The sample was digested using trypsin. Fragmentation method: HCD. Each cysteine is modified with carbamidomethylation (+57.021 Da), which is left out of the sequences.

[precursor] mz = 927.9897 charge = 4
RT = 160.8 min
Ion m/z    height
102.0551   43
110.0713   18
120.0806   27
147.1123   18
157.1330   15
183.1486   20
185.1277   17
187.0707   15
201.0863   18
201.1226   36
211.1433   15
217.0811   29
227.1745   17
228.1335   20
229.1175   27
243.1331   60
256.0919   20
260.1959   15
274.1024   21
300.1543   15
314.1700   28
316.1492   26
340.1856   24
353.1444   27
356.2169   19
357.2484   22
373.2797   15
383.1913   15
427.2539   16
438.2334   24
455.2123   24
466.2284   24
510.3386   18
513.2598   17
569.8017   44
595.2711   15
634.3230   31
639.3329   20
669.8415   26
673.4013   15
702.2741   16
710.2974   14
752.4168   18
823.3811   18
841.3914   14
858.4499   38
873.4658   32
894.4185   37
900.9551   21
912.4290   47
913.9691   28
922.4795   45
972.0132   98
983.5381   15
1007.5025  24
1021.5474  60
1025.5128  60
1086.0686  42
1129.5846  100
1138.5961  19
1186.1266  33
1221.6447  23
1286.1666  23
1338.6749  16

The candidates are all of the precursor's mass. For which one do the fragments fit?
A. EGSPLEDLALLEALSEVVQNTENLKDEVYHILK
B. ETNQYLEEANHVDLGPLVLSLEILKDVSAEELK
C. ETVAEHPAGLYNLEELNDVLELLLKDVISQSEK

The answer is A, EGSPLEDLALLEALSEVVQNTENLKDEVYHILK.

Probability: 0.99
Ion assignments: 102.0551 = a1, 110.0713 = immonium H, 147.1123 = y1, 157.1330 = internal-LA-CO, 183.1486 = internal-PL-CO, 185.1277 = internal-LA, 187.0707 = b2, 201.0863 = internal-EA, 201.1226 = internal-LS, 211.1433 = internal-PL, 217.0811 = internal-SE, 227.1745 = internal-LL, 228.1335 = internal-VQ, 229.1175 = internal-DL, 243.1331 = internal-LE, 256.0919 = b3-H2O, 260.1959 = y2, 274.1024 = b3, 300.1543 = internal-DLA, 314.1700 = internal-LEA, 316.1492 = internal-SEV, 340.1856 = internal-PLE, 353.1444 = b4-H2O, 356.2169 = internal-LLE, 373.2797 = y3, 427.2539 = internal-ALLE, 455.2123 = internal-PLED, 466.2284 = b5-H2O, 510.3386 = y4, 595.2711 = b6-H2O, 639.3329 = internal-PLEDLA, 673.4013 = y5, 710.2974 = b7-H2O, 823.3811 = b8-H2O, 841.3914 = b8, 858.4499 = y14^2, 894.4185 = b9-H2O, 912.4290 = b9, 913.9691 = y15-NH3^2, 922.4795 = y15^2, 972.0132 = y16^2, 1007.5025 = b10-H2O, 1021.5474 = y17^2, 1025.5128 = b10, 1086.0686 = y18^2, 1129.5846 = y19^2, 1138.5961 = b11, 1186.1266 = y20^2, 1221.6447 = y21^2, 1286.1666 = y22^2, 1338.6749 = b13